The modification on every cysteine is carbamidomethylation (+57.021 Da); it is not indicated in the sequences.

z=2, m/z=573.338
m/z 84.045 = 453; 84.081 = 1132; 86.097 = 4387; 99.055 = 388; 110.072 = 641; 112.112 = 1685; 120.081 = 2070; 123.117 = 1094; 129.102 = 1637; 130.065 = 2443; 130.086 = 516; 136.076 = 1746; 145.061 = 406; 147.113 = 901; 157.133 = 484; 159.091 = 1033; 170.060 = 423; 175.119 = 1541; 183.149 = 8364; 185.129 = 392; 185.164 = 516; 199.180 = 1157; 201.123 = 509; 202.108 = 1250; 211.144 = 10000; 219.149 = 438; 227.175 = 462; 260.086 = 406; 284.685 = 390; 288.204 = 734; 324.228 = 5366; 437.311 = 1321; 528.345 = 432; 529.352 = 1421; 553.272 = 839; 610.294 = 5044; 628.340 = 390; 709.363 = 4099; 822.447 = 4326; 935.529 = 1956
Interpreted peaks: 175.119 is y1 | 553.272 is y5 | 610.294 is y6 | 709.363 is y7 | 822.447 is y8 | 935.529 is y9 | 211.144 is b2 | 324.228 is b3 | 437.311 is b4 | 183.149 is a2 | 199.180 is internal LI-28 | 227.175 is internal LI | 86.097 is immonium L/I | 136.076 is immonium Y
Suggested sequence: (+26)-ALILVGGYGTR
Match probability: 85%
Lower-ranked matches: another sequence or form, probability 15%
PTMs: an acetaldehyde adduct on the N-terminus | Monoisotopic mass: 1144.6604 Da | Share of listed intensity explained: 70% | Cleavages seen: 6 of 10 | Protein: Mannose-1-phosphate guanylyltransferase catalytic subunit beta (Gmppb, Q8BTZ7) | Location: 3-13 | Protein's organism: Mus musculus | Neutral mass: 1144.661 Da

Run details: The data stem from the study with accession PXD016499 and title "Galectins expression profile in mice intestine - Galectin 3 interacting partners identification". The sample comes from Mus musculus. Proteins were digested with trypsin. Method used for fragmentation: HCD.